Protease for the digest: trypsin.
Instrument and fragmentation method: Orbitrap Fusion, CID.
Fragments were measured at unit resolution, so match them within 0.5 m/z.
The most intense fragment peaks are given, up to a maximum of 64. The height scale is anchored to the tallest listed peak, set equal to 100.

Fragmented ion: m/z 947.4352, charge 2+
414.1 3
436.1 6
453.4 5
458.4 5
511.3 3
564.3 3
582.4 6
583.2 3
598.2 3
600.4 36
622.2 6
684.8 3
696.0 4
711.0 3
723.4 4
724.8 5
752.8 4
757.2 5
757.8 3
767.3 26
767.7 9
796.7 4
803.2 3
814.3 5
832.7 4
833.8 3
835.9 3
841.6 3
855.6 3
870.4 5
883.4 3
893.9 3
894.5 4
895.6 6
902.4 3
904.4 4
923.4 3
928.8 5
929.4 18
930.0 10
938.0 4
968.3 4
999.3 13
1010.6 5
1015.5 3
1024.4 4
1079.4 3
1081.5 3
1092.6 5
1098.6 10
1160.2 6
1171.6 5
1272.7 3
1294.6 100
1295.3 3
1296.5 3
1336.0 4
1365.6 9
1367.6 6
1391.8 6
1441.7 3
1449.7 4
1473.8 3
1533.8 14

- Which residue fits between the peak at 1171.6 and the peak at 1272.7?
  Observed difference: 101.1. Matching residue: threonine (T). Residue mass: 101.0.

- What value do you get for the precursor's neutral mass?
  1892.856 Da; that is (m/z − 1.00728) times 2.

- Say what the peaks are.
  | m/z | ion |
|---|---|
| 458.4 | b5 |
| 511.3 | b6-H2O |
| 582.4 | b7-H2O |
| 583.2 | b7-H2O 13C |
| 600.4 | b7 |
| 622.2 | y6 |
| 723.4 | y7 |
| 767.3 | y15++ |
| 870.4 | y8 |
| 895.6 | b10 |
| 999.3 | y9 |
| 1024.4 | b11 |
| 1081.5 | y10-NH3 |
| 1098.6 | y10 |
| 1171.6 | b12 |
| 1272.7 | b13 |
| 1294.6 | y12 |
| 1365.6 | y13 |
| 1533.8 | y15 |

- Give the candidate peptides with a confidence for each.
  {"SSADPAAPVVEFTSDSADK": "secure, 99%"}

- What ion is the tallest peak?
  m/z 1294.6: y12, the last 12 residues (PVVEFTSDSADK), charge 1+.

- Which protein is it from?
  xanthine dehydrogenase (AB1Y20_010508, A0AB34ISG0), residues 203 to 221.

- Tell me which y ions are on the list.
  y6, y7, y8, y9, y10, y12, y13 and y15.

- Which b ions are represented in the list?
  b5, b7, b10, b11, b12 and b13.